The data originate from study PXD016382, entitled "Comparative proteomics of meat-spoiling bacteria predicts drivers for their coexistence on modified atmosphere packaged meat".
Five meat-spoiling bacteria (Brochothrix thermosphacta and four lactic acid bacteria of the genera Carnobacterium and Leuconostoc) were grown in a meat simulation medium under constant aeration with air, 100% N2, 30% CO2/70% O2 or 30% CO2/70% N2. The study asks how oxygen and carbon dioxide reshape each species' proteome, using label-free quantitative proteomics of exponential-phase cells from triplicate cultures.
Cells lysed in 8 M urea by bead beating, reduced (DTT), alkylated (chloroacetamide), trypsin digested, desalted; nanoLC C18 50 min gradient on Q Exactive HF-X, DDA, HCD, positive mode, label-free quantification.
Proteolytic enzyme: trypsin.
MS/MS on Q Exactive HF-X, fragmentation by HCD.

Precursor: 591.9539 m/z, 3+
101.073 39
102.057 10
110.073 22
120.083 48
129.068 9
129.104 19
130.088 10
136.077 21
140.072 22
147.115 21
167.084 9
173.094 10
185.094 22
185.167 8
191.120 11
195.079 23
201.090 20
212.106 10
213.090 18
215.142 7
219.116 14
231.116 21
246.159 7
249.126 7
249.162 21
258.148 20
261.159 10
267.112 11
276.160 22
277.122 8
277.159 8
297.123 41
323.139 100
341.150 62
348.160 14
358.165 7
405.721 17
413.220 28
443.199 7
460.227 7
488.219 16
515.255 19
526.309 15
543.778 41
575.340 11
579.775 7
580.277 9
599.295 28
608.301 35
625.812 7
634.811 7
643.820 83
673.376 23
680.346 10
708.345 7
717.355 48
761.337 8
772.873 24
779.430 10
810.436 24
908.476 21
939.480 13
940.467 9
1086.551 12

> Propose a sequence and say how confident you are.
(-17.03)-QTQFAEFEHFIHEK
How sure: very strong

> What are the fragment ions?
imm Q = 101.073; imm E = 102.057; imm H = 110.073; imm F = 120.083; y1-H2O = 129.104; y1-NH3 = 130.088; y1 = 147.115; int(AE-CO) = 173.094; a2 = 185.094; int(FA-CO) = 191.120; b2-H2O = 195.079; int(AE) = 201.090; b2 = 213.090; int(FA) = 219.116; int(EF-CO) = 249.126; y2-H2O = 258.148; int(EH) = 267.112; y2 = 276.160; int(EF) = 277.122; b3-H2O = 323.139; b3 = 341.150; int(FAE) = 348.160; y6^2 = 405.721; y3 = 413.220; a4 = 460.227; b4 = 488.219; y4 = 526.309; y8^2 = 543.778; y9-H2O^2 = 599.295; y9^2 = 608.301; y10-H2O^2 = 634.811; y10^2 = 643.820; y5 = 673.376; y11-H2O^2 = 708.345; y11^2 = 717.355; y12-NH3^2 = 772.873; y6 = 810.436; y7 = 939.480; y8 = 1086.551

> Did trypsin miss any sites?
No missed sites.

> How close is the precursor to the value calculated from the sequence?
The mass error is +13.5 ppm, as the calculated m/z is 591.9459.

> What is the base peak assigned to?
For m/z 323.139, the assignment is b3-H2O: the first 3 residues (QTQ), charge 1+ after loss of water.

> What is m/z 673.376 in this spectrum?
Ion: y5. m/z: 673.376. Corresponds to the last 5 residues (FIHEK), charge 1+.